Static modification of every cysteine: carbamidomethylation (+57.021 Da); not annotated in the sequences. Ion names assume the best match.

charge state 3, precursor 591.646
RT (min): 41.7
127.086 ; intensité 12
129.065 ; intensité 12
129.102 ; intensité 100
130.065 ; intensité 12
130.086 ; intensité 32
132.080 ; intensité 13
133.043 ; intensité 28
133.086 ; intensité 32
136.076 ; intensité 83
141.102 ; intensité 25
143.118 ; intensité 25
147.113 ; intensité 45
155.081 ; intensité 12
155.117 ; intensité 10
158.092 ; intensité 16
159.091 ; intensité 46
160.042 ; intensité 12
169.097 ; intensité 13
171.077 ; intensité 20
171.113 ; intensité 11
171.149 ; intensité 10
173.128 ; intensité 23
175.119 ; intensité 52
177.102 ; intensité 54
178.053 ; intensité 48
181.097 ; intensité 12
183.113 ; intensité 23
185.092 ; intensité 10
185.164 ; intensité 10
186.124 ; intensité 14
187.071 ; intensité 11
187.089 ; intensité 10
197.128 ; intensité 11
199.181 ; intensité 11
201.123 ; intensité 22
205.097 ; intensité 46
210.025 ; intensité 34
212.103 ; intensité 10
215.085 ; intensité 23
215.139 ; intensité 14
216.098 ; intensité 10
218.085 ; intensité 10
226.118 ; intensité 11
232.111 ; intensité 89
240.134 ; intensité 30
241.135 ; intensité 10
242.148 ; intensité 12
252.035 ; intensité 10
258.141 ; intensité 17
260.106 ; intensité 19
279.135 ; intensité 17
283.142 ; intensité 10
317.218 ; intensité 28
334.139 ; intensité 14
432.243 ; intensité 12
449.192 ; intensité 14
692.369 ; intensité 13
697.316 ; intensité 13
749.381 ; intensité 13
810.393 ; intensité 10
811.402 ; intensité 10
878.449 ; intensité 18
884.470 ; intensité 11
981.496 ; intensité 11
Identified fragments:
129.102  y1-H2O
130.086  y1-NH3
133.043  a1
147.113  y1
232.111  a2
260.106  b2
317.218  y3
432.243  y4
692.369  y12-NH3++
884.470  y8-NH3
Candidate peptides:
  CVLQDQKQEIVDGLK, highly likely
Calculated mass: 1771.9138 Da
Share of listed intensity explained: 27%
Backbone bonds with an ion: 4 of 14
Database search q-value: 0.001
Protein match: Piwi-like protein 1 (XELAEV_18014073mg, A0A974DSV2)
Species: Xenopus laevis
Precursor neutral mass: 1771.916 Da

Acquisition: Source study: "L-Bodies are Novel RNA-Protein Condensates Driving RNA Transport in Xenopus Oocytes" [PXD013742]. The sample is from Xenopus laevis. Formaldehyde cross-linked oocyte lysate, Sephacryl S400 size-exclusion, immunoprecipitation of void fractions, tryptic digestion, C18 Sep-Pak desalting; 90 min reversed-phase C18 gradient on Agilent 1200 HPLC with Q Exactive Plus. Sample conditions: material: oocyte lysate, cross-linked, size-exclusion void-volume fractions; time: stage II oocyte; treatment: control IgG immunoprecipitation. The proteins underwent trypsin digestion.